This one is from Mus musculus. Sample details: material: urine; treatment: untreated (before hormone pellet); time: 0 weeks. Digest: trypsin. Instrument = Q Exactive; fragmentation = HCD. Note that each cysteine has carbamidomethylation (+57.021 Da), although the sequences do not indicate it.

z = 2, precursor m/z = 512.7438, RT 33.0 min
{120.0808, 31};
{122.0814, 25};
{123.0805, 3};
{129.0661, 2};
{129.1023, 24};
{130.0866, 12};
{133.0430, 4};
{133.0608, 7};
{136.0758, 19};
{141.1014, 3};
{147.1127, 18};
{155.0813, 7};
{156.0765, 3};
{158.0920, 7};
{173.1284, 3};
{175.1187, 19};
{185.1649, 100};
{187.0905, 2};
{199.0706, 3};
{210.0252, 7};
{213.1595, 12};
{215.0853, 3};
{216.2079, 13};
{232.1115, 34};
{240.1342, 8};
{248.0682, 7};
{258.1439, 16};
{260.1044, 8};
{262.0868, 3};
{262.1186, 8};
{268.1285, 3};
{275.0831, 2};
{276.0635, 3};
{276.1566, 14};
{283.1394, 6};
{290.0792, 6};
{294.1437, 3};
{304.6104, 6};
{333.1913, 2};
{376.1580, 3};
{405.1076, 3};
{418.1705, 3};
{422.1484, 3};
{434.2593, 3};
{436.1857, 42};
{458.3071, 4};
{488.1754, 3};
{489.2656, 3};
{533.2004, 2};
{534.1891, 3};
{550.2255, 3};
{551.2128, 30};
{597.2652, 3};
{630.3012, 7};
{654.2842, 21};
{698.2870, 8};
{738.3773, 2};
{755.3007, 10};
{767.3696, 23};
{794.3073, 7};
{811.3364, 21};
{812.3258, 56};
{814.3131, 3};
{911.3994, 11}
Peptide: IVGGFN(deam)CEK
Match probability: 99%
Formula: C44H69N11O15S
Mass error: +3.4 ppm
Explained intensity: 59%
Backbone bonds with an ion: 8 of 8
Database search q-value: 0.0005
Precursor neutral mass: 1023.473 Da
Peak labels:
185.1649	a2
812.3258	y7
436.1857	y3
120.0808	immonium F
551.2128	y4
129.1023	y1-H2O
147.1127	y1
258.1439	y2-H2O
276.1566	y2
130.0866	y1-NH3
213.1595	b2
911.3994	y8
755.3007	y6
262.1186	int GGF
698.2870	y5
794.3073	y7-H2O
248.0682	int N(deam)C-CO
290.0792	int CE
133.0430	immonium C(cam)
418.1705	y3-H2O
276.0635	int N(deam)C
262.0868	int CE-CO
534.1891	y4-NH3
405.1076	int N(deam)CE
533.2004	y4-H2O